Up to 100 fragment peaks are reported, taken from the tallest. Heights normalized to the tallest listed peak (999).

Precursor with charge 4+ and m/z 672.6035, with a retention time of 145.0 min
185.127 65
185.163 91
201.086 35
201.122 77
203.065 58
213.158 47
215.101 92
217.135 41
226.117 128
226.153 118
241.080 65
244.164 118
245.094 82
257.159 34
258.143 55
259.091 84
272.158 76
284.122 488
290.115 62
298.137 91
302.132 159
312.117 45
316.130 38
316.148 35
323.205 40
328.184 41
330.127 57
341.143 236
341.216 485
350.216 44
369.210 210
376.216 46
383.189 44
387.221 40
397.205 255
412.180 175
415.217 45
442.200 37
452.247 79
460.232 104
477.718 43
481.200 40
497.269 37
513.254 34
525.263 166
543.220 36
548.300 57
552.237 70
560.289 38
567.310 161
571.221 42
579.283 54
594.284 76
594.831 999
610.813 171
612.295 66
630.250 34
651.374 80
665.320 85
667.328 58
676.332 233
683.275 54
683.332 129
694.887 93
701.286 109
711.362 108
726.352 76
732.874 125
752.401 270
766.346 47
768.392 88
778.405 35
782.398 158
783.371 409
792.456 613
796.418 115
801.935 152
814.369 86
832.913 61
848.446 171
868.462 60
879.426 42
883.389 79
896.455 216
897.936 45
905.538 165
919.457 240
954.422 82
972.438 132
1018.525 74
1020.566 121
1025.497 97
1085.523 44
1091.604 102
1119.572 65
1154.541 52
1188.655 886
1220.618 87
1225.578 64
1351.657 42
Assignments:
ion	m/z
int AL	185.127
int LS	201.122
int DS	203.065
int VD	215.101
int PQ	226.117
y(2)-H2O	226.153
y(2)	244.164
int ALS	272.158
int PAD	284.122
b(3)	290.115
int DSL-H2O	298.137
int VDS	302.132
int DSL	316.148
y(3)-H2O	323.205
int LVD	328.184
int PQD	341.143
y(3)	341.216
int SLPA	369.210
int LPAD	397.205
int PQDA	412.180
int LVDS	415.217
y(4)-H2O	452.247
int PQDAL	525.263
y(5)	567.310
y(11)(2+)	594.831
int PQDALS	612.295
b(6)	630.250
y(12)(2+)	651.374
b(7)-H2O	683.275
y(13)(2+)	694.887
b(7)	701.286
y(14)(2+)	752.401
y(7)	792.456
y(15)(2+)	801.935
b(8)	814.369
b(9)-H2O	883.389
y(8)	905.538
b(10)-H2O	954.422
b(10)	972.438
y(9)	1020.566
b(11)	1085.523
y(10)	1091.604
y(11)	1188.655
Proposed peptide: SAMPQDALSALVDSLPADIPKPEPPK
Certainty: 99%
Other contenders: nothing close
PTMs: none
Chemical formula: C119H195N29O39S
Calculated mass: 2686.3888 Da
Error: -1.4 ppm
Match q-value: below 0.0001
Protein: Calpastatin (cast, A0A671UB59)
Position in protein: 380-405
Observed mass: 2686.385 Da
Apparently also in the isolation window: VIHDNFGIEEALMTTVHAYTATQK, 4+, precursor 673.09. Ions: b(2) 213.158, b(3) 350.216, y(3) 376.216, y(5) 548.300, b(5) 579.283, y(6) 711.362, b(6) 726.352, y(7) 782.398, b(7) 783.371, b(8) 896.455, y(8) 919.457, y(9) 1018.525, b(9) 1025.497, y(10) 1119.572, b(10) 1154.541, y(11) 1220.618, b(11) 1225.578, y(12) 1351.657

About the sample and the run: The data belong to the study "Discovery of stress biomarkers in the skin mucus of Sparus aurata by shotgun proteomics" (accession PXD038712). Species sampled: Sparus aurata. Proteins were digested with trypsin. Instrument for these spectra: Q Exactive.